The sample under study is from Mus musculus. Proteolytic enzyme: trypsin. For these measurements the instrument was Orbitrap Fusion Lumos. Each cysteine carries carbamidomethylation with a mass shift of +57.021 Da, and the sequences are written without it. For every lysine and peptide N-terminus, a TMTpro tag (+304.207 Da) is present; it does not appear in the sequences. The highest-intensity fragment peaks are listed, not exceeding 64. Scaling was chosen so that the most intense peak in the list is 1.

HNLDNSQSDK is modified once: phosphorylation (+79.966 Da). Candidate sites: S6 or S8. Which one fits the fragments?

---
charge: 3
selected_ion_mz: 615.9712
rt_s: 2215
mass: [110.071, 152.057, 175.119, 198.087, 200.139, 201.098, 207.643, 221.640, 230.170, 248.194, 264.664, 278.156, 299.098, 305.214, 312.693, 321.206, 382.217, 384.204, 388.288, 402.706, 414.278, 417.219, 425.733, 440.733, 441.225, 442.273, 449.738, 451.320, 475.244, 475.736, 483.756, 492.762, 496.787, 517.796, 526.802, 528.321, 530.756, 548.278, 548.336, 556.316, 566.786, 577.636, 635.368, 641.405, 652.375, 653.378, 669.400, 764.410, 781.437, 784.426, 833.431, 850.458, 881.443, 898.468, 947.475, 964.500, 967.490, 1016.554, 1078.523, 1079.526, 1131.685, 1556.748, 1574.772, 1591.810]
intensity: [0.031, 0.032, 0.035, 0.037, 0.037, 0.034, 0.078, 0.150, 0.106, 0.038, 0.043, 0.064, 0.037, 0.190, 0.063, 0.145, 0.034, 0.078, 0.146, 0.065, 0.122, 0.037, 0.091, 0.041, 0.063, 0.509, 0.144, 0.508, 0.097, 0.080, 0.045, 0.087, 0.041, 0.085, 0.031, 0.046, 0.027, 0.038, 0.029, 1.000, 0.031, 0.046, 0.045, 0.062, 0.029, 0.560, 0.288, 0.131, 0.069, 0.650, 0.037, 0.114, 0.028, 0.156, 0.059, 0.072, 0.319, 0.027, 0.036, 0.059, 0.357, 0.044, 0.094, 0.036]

With the modification on S6 there is a fit to y3+ at 653.378 and y4+ at 781.437; with it on S8 there is not. Assigned site S6: HNLDNS[Phospho]QSDK.

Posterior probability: 99%
Matched peaks:
imm. H: 110.071
b1++: 221.640
intact tag: 305.214
y4-H2O++: 382.217
b4-NH3++: 384.204
a1+: 414.278
y5-H3PO4++: 425.733
b5-H2O++: 440.733
b5-NH3++: 441.225
b1+: 442.273
b5++: 449.738
y1+: 451.320
a2+: 528.321
b7-H3PO4++: 548.278
y2-H2O+: 548.336
b2+: 556.316
y3-H2O+: 635.368
a3+: 641.405
b3-NH3+: 652.375
y3+: 653.378
b3+: 669.400
y4-NH3+: 764.410
y4+: 781.437
b4+: 784.426
y5-H3PO4+: 850.458
b5-NH3+: 881.443
b5+: 898.468
y6-H3PO4+: 964.500
b6-H3PO4+: 967.490
y7-H3PO4+: 1079.526